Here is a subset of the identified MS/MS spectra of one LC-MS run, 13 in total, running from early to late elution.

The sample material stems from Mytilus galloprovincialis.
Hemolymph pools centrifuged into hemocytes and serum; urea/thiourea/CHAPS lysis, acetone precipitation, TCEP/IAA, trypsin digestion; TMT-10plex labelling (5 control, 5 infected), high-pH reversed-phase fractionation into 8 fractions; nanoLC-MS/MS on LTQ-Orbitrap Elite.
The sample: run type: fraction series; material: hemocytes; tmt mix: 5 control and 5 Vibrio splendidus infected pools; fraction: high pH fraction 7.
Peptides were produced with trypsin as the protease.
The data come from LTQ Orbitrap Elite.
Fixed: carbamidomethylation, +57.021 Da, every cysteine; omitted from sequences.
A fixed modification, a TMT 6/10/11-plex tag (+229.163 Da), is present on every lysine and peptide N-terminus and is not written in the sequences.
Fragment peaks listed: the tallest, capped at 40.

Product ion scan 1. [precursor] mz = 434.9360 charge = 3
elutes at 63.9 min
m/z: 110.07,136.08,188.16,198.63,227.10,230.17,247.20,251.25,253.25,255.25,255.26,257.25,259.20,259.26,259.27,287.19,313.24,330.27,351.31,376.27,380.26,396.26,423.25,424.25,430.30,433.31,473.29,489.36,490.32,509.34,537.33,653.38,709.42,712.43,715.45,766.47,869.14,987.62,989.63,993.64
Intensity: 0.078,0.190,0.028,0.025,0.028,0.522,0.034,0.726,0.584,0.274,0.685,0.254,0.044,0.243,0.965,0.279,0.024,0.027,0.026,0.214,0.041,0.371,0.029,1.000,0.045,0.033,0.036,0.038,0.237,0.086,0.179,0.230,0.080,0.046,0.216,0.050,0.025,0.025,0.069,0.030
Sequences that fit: {"GHILYNK": "confident, 99%"}
Marked peaks: y_1 +K (376.27), y_2 +N (490.32), y_3 +Y (653.38), y_4 +L (766.47), b_1 +G (287.19), b_2 +H (424.25), b_3 +I (537.33), y_2-NH3 (473.29), a_1 (259.20), a_2 (396.26), a_3 (509.34), immonium H (110.07), immonium Y (136.08), intact tag (230.17)

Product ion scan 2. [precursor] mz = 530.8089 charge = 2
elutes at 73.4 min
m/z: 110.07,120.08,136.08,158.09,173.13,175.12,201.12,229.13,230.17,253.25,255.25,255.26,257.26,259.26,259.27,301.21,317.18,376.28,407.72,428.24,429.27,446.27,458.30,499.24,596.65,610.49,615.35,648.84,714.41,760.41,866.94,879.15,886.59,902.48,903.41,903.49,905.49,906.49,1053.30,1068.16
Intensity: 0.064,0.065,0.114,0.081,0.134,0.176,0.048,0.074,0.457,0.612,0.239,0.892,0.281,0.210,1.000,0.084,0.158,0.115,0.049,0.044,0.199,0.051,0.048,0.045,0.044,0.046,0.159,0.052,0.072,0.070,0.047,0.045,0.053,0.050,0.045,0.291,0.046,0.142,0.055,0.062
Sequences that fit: {"AQWVTAR": "fairly confident, 90%"}
Marked peaks: y_1 +R (175.12), y_4 +VTA (446.27), y_6 +QW (760.41), b_1 +A (301.21), b_2 +Q (429.27), b_3 +W (615.35), b_4 +V (714.41), y_1-NH3 (158.09), y_2-NH3 (229.13), intact tag (230.17)

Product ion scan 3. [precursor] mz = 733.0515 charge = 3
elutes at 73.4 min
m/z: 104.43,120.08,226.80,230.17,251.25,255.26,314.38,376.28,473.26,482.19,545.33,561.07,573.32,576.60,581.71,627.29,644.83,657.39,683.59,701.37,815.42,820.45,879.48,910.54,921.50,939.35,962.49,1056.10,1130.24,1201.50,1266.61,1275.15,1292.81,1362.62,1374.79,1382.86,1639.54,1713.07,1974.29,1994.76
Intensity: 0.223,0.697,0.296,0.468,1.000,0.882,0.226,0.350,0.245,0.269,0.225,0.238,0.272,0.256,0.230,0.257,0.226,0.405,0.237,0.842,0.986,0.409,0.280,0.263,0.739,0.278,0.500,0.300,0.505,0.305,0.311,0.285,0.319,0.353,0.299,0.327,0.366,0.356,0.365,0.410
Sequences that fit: {"QNTQNFSQVTYSGHK": "confident, 99%"}
Marked peaks: y_1 +K (376.28), y_4 +SGH (657.39), y_5 +Y (820.45), y_6 +T (921.50), b_3 +QNT (573.32), b_4 +Q (701.37), b_5 +N (815.42), b_6 +F (962.49), a_3 (545.33), immonium F (120.08), intact tag (230.17)

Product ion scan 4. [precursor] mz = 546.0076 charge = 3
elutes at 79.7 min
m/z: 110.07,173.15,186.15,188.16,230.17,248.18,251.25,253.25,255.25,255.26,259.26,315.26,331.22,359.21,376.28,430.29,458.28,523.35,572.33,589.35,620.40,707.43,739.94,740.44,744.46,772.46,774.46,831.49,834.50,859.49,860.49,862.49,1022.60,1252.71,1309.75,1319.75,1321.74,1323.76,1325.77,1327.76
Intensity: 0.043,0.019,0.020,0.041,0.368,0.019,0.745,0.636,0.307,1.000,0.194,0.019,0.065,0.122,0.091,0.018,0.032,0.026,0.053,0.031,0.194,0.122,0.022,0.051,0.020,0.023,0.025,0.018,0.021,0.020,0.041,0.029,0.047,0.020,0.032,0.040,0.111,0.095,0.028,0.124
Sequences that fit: {"EVNKSPFK": "fairly confident, 90%"}
Marked peaks: y_1 +K (376.28), y_2 +F (523.35), y_3 +P (620.40), y_4 +S (707.43), b_1 +E (359.21), b_2 +V (458.28), b_3 +N (572.33), a_1 (331.22), a_2 (430.29), intact tag (230.17)

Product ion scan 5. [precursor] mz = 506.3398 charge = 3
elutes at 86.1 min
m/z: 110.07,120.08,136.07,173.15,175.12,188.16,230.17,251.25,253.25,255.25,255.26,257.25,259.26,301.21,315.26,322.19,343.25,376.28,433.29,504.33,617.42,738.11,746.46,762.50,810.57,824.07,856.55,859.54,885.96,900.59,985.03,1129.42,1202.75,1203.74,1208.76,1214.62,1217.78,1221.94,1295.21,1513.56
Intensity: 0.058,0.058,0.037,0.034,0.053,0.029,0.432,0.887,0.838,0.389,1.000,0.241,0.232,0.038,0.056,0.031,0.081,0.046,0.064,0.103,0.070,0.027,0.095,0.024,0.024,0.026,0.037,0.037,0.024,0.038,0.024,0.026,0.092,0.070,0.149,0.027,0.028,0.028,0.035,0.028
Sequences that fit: {"AKLELAGK": "fairly confident, 90%"}
Marked peaks: y_1 +K (376.28), y_2 +G (433.29), y_3 +A (504.33), y_4 +L (617.42), y_5 +E (746.46), y_6 +L (859.54), b_1 +A (301.21), b_4 +KLE (900.59), intact tag (230.17)

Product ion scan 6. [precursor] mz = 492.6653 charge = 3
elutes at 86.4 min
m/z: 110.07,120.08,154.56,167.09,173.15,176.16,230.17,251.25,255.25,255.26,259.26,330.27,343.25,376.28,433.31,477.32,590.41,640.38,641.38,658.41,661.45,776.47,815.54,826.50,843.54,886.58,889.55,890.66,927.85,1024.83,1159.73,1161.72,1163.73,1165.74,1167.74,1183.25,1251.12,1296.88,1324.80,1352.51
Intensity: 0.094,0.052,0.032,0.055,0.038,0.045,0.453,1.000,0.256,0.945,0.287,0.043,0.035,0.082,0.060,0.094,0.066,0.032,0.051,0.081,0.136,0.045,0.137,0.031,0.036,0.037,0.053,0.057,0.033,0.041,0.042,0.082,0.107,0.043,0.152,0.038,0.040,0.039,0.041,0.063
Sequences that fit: {"KLDALTK": "fairly confident, 90%"}
Marked peaks: y_1 +K (376.28), y_2 +T (477.32), y_3 +L (590.41), y_4 +A (661.45), y_5 +D (776.47), y_6 +L (889.55), b_3 +KLD (815.54), b_4 +A (886.58), intact tag (230.17)

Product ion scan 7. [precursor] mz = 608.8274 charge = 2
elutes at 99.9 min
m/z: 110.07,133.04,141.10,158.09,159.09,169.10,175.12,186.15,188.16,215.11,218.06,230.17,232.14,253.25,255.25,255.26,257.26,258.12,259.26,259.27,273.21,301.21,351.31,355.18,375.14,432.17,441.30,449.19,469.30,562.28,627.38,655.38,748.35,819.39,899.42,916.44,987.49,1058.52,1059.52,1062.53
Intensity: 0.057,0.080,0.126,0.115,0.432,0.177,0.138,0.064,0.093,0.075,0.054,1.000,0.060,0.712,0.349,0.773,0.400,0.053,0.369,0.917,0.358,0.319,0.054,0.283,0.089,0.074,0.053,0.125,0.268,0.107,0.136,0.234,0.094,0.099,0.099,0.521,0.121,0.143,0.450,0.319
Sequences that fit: {"APAWLGCGR": "confident, 99%"}
Marked peaks: y_1 +R (175.12), y_2 +G (232.14), y_4 +GC (449.19), y_5 +L (562.28), y_6 +W (748.35), y_7 +A (819.39), y_8 +P (916.44), b_1 +A (301.21), b_3 +PA (469.30), b_4 +W (655.38), y_1-NH3 (158.09), y_2-NH3 (215.11), y_3-NH3 (375.14), y_4-NH3 (432.17), y_8-NH3 (899.42), a_1 (273.21), a_3 (441.30), a_4 (627.38), internal-PAW (355.18), immonium C(cam) (133.04), immonium W (159.09), intact tag (230.17)

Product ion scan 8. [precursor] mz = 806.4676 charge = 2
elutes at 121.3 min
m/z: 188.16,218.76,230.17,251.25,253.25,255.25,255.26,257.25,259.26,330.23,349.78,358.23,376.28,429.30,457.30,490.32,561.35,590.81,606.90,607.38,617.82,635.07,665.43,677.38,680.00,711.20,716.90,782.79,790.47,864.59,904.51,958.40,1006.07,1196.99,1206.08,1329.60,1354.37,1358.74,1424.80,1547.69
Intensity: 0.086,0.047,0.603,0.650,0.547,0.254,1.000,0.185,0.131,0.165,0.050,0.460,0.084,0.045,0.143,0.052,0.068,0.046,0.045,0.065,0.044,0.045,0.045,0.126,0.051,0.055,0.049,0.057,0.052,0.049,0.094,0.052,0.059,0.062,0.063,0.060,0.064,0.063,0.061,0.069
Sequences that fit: {"QVYGLNFANK": "confident, 99%"}
Marked peaks: y_1 +K (376.28), y_2 +N (490.32), y_3 +A (561.35), b_1 +Q (358.23), b_2 +V (457.30), b_4 +YG (677.38), b_5 +L (790.47), b_6 +N (904.51), a_1 (330.23), a_2 (429.30), intact tag (230.17)

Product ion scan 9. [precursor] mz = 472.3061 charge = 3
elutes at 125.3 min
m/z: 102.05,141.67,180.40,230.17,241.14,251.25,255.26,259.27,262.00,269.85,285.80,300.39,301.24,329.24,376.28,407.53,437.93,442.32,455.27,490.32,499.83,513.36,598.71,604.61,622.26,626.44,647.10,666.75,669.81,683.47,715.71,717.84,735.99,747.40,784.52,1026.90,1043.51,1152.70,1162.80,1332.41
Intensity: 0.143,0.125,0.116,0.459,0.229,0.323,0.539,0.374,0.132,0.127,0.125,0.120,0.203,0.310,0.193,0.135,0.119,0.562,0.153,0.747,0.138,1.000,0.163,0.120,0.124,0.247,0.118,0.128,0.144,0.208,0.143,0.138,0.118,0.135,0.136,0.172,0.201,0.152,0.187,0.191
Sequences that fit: {"VLAIGEINK": "confident, 99%"}
Marked peaks: y_1 +K (376.28), y_2 +N (490.32), b_1 +V (329.24), b_2 +L (442.32), b_3 +A (513.36), b_4 +I (626.44), b_5 +G (683.47), a_1 (301.24), immonium E (102.05), intact tag (230.17)

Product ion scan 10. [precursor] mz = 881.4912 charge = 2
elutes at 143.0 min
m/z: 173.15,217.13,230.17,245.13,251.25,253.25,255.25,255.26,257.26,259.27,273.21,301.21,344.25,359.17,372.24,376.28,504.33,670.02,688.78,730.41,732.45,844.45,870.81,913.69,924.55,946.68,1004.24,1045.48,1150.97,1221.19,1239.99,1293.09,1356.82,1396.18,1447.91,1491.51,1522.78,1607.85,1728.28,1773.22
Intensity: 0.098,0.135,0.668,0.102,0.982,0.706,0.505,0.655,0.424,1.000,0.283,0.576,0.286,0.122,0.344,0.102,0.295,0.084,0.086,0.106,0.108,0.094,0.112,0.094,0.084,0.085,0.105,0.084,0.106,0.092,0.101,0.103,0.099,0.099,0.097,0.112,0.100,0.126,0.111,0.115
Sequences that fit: {"AAPFNNWLDGAK": "confident, 99%"}
Marked peaks: y_1 +K (376.28), y_3 +GA (504.33), y_5 +LD (732.45), b_1 +A (301.21), b_2 +A (372.24), b_5 +PFN (730.41), b_6 +N (844.45), a_1 (273.21), a_2 (344.25), internal-PFN (359.17), intact tag (230.17)

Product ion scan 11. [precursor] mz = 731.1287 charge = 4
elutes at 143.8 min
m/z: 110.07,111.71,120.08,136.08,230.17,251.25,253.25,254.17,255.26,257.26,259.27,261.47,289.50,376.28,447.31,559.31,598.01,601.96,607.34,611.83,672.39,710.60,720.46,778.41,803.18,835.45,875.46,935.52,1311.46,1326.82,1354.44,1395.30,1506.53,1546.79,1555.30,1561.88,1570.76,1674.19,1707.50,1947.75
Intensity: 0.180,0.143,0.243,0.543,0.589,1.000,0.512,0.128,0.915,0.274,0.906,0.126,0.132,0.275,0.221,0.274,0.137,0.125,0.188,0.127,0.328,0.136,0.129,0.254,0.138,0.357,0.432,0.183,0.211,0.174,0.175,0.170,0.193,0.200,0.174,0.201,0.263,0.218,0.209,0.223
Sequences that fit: {"TNNLYVVSFYTSNSVQPGNCAK": "fairly confident, 90%"}
Marked peaks: y_1 +K (376.28), y_2 +A (447.31), y_3 +C (607.34), y_5 +GN (778.41), y_6 +P (875.46), b_3 +TNN (559.31), b_4 +L (672.39), b_5 +Y (835.45), immonium F (120.08), immonium Y (136.08), intact tag (230.17)

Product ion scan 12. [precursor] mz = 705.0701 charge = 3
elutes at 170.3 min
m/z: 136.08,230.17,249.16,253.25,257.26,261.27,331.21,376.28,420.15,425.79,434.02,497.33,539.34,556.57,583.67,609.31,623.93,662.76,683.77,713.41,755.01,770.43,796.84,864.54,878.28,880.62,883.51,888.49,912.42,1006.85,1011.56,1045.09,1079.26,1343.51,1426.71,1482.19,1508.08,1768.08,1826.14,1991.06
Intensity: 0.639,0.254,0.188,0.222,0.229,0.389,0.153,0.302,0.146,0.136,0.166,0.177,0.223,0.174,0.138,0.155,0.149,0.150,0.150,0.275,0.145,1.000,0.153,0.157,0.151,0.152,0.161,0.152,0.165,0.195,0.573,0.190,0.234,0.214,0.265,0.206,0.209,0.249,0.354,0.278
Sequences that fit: {"GPLTGDLAGLYLSSYK": "fairly confident, 90%"}
Marked peaks: y_1 +K (376.28), y_2 +Y (539.34), y_4 +SS (713.41), b_3 +GPL (497.33), b_6 +TGD (770.43), b_7 +L (883.51), b_9 +AG (1011.56), immonium Y (136.08), intact tag (230.17)

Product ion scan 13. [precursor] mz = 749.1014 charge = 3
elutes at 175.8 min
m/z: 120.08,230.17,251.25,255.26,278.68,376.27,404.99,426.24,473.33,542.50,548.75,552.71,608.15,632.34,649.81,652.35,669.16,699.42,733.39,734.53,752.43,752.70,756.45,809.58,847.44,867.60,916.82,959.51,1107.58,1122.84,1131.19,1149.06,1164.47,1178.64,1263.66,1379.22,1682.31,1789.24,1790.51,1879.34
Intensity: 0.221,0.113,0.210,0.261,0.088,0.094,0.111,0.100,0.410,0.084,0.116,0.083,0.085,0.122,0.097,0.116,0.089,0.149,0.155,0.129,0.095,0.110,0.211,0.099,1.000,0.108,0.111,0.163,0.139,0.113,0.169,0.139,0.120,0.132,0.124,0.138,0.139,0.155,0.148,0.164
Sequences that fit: {"SISDTNIFAVVIGPEPK": "confident, 99%"}
Marked peaks: y_1 +K (376.27), y_2 +P (473.33), y_4 +PE (699.42), y_5 +G (756.45), b_4 (632.34), b_5 +T (733.39), b_6 +N (847.44), b_8 +IF (1107.58), b_9 +A (1178.64), immonium F (120.08), intact tag (230.17)